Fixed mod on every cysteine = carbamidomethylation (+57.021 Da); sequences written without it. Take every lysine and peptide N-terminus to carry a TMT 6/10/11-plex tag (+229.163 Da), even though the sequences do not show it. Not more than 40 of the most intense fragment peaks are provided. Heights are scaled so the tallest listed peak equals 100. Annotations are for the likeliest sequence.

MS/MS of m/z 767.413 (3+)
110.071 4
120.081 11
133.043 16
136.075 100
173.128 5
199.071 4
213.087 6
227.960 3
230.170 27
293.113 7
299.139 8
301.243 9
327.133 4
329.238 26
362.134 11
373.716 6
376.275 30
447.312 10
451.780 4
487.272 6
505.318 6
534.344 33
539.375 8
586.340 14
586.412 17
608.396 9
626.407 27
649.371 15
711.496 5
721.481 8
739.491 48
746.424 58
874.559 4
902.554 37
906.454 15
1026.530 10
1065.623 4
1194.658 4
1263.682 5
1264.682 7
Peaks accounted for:
376.275: y1+
447.312: y2+
534.344: y3+
649.371: y4+
746.424: y5+
373.716: y5++
906.454: y6+
329.238: b1+
539.375: b3+
626.407: b4+
739.491: b5+
902.554: b6+
1065.623: b7+
1194.658: b8+
608.396: b4-H2O+
721.481: b5-H2O+
1263.682: b9-H2O+
301.243: a1+
711.496: a5+
874.559: a6+
213.087: internal PD
293.113: internal YE
299.139: internal YY-CO
327.133: internal YY
133.043: immonium C(cam)
136.075: immonium Y
230.170: cleaved tag
1264.682: b9-H2O+ isotope
Top hit: VPISIYYESLCPDSAK 99%
Mods: only the fixed ones
Monoisotopic mass: 2299.2176 Da
Bond coverage: 13 of 15
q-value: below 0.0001
Neutral mass: 2299.217 Da
Residues whose order the peaks leave open: P2-I3, S9-L10

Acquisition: The material is from Drosophila melanogaster. Sample conditions: material: embryos; time: 18-24 h after egg laying; extract: anti-HA immunoprecipitation; mixed conditions: BRWD3-HA IP and Oregon-R control IP, 3 replicates each. Peptides were produced with trypsin as the protease. Instrument: Orbitrap Fusion; fragmentation: HCD.